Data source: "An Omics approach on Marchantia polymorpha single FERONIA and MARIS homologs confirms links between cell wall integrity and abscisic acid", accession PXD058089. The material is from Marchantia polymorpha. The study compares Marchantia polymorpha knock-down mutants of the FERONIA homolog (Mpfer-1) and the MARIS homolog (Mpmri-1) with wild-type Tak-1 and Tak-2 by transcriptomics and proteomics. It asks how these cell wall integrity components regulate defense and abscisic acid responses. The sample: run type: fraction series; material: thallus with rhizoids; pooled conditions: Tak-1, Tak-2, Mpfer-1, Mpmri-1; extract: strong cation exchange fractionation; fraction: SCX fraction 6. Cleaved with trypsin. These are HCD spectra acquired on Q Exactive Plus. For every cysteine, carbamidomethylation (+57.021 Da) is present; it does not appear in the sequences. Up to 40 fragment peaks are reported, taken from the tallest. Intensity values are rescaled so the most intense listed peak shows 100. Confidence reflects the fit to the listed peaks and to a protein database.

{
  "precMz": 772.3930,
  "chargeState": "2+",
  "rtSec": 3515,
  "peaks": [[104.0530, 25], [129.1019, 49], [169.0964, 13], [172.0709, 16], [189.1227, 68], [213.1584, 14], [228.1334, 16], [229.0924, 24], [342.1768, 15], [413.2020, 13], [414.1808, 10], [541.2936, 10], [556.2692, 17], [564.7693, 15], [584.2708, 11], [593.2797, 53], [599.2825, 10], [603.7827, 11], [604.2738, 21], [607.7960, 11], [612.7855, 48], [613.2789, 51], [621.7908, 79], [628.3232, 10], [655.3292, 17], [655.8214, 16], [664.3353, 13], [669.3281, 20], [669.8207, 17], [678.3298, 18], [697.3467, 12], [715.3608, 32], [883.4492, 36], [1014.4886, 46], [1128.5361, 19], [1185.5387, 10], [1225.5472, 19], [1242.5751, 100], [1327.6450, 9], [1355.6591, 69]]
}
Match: KPSVESSPAMNGGLVA
Estimated confidence: 99%
Molecular formula: C65H110N18O23S | Backbone bonds with an ion: 9 of 15 | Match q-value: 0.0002 | Protein: Hydroxymethylglutaryl-CoA synthase (Mp_4g22640, A0AAF6BCQ0) | Location: 453-468 | Protein's organism: Marchantia polymorpha | Observed mass: 1542.771 Da
Assignments: 104.0530 -> imm(M) | 169.0964 -> internal PA | 172.0709 -> internal NG | 189.1227 -> y2 | 213.1584 -> internal LV | 228.1334 -> internal GGL | 229.0924 -> internal NGG | 342.1768 -> internal NGGL | 413.2020 -> internal PSVE | 414.1808 -> internal PAMN | 541.2936 -> b5 | 564.7693 -> b11^2 | 584.2708 -> b12-18^2 | 593.2797 -> b12^2 | 612.7855 -> b13-18^2 | 613.2789 -> b13-17^2 | 621.7908 -> b13^2 | 628.3232 -> b6 | 669.3281 -> b14-18^2 | 669.8207 -> b14-17^2 | 678.3298 -> b14^2 | 697.3467 -> b7-18 | 715.3608 -> b7 | 883.4492 -> b9 | 1014.4886 -> b10 | 1128.5361 -> b11 | 1225.5472 -> b13-17 | 1242.5751 -> b13 | 1355.6591 -> b14